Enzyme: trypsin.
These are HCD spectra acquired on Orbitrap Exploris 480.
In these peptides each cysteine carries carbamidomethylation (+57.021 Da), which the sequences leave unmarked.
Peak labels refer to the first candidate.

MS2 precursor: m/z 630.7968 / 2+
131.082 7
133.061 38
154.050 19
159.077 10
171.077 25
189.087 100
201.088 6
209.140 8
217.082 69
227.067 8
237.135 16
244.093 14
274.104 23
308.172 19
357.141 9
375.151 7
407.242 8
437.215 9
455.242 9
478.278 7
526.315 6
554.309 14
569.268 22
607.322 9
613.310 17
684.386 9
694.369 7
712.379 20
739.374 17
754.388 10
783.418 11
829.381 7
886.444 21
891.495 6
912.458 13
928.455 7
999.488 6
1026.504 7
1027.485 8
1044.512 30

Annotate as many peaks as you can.
133.061 is y1, 569.268 is y5, 739.374 is y7, 886.444 is y8, 1044.512 is y10, 217.082 is b2, 274.104 is b3, 375.151 is b4, 829.381 is b8, 928.455 is b9, 999.488 is b10, 244.093 is y2-18, 1026.504 is y10-18, 1027.485 is y10-17, 357.141 is b4-18, 189.087 is a2, 131.082 is int. GT-28, 159.077 is int. GT, 201.088 is int. AE, 209.140 is int. HV-28, 237.135 is int. HV, 308.172 is int. GIH, 407.242 is int. GIHV, 437.215 is int. HVAE, 455.242 is int. FGIH

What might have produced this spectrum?
SEGTFGIHVAEN
How sure: 0.99

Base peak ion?
The signal at m/z 189.087 is annotated a2: the first 2 residues (SE), charge 1+, minus CO.

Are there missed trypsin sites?
Missed cleavages: none.